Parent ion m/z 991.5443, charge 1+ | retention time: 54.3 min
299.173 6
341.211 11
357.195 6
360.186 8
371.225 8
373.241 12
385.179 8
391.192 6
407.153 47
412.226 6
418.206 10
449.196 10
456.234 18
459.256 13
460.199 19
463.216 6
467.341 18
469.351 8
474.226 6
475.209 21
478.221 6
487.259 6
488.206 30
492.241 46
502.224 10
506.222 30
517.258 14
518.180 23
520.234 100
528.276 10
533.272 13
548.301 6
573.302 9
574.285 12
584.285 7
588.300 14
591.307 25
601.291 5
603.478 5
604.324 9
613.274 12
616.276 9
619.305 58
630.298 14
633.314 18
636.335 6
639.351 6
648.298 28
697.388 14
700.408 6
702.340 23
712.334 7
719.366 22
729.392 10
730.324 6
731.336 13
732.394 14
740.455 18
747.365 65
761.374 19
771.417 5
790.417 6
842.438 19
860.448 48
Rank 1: GYADIVQLL (confident)
Formula: C46H74N10O14
Monoisotopic mass: 990.5386 Da
Cleavages seen: 6 of 8
From protein: Osteoclast-stimulating factor 1 (OSTF1, Q92882)
Location: 151-159
Taxon: Homo sapiens
Order not fixed by the main ion series: G1-A3
Annotated peaks: int. IVQ 341.211, y3+ 373.241, b4+ 407.153, int. YADI 463.216, a5+ 492.241, b5-H2O+ 502.224, b5+ 520.234, a6+ 591.307, b6-H2O+ 601.291, b6+ 619.305, y6+ 700.408, a7+ 719.366, b7-NH3+ 730.324, b7+ 747.365, b8-H2O+ 842.438, b8+ 860.448

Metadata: This sample is of Homo sapiens origin. Conditions of this sample: material: pleural effusion cells; clinical group: epithelioid malignant pleural mesothelioma; extract: HLA class I peptides (W6/32 immunoprecipitation). The analysis was done without digesting the sample with a protease. The measurements were made on Bruker Daltonics timsTOF series.